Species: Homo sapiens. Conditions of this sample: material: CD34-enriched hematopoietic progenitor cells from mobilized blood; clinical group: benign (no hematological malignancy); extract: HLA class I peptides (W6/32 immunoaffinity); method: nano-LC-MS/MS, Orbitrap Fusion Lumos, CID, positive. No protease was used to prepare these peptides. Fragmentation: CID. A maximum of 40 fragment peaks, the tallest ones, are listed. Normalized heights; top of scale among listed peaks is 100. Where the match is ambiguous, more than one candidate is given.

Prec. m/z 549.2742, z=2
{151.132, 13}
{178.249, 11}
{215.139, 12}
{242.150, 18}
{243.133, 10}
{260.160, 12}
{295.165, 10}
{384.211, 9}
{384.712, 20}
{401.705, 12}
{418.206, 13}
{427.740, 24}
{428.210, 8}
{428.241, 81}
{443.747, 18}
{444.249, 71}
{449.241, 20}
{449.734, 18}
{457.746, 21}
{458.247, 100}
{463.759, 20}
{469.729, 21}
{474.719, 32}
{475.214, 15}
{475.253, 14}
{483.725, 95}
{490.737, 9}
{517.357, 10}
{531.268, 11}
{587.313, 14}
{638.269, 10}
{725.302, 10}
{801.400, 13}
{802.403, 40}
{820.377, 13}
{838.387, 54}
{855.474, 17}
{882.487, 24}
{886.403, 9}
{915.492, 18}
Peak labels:
y2-H2O	242.150
y2-NH3	243.133
y2	260.160
b9-H2O²⁺	474.719
b9-NH3²⁺	475.214
b9²⁺	483.725
b6	638.269
b7	725.302
b8-H2O	820.377
b8	838.387
Match: MPNHSASIQL
Confidence in the match: 90%
Other possibilities: none
Calculated mass: 1096.5335 Da | Precursor error: +0.3 ppm | Explained intensity: 28% | Cleavages seen: 4 of 9 | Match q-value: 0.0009 | Taxon: Homo sapiens | Precursor neutral mass: 1096.534 Da | Order taken from the database: M1-A6